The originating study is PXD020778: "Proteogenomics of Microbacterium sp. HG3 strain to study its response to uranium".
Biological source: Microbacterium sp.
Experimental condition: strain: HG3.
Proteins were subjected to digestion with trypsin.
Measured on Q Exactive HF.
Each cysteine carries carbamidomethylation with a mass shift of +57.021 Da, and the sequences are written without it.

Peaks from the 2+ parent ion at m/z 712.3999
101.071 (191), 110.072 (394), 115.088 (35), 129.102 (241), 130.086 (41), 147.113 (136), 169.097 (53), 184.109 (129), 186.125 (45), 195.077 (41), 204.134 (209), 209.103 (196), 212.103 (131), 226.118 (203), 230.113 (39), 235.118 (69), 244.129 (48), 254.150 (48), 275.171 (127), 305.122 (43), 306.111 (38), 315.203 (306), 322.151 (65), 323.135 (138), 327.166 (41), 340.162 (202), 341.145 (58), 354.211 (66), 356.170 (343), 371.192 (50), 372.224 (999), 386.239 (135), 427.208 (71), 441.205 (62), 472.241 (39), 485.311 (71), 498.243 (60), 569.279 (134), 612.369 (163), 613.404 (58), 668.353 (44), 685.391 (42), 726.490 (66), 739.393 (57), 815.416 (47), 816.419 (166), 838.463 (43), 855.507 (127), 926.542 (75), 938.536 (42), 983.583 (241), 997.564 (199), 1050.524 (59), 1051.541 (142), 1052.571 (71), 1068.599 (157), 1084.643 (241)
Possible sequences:
* NPQTGAEIKIPAGK | 0.99
Modified residues: none
Chemical formula: C62H106N18O20
Backbone bonds with an ion: 11 of 13
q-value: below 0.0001
From protein: HU family DNA-binding protein (NMQ05_17290, A0ACD4B633)
Location: 67-80
Measured neutral mass: 1422.785 Da
Order not fixed by the main ion series: N1-P2, G5-A6
Identified fragments:
147.113  y1
204.134  y2
275.171  y3
372.224  y4
485.311  y5
613.404  y6
726.490  y7
983.583  y10
1084.643  y11
212.103  b2
340.162  b3
441.205  b4
569.279  b6
1052.571  b10
129.102  y1-H2O
130.086  y1-NH3
186.125  y2-H2O
354.211  y4-H2O
195.077  b2-NH3
322.151  b3-H2O
323.135  b3-NH3
184.109  a2
169.097  internal PA
226.118  internal PQ
230.113  internal QT
327.166  internal PQT
371.192  internal GAEI
101.071  Q immonium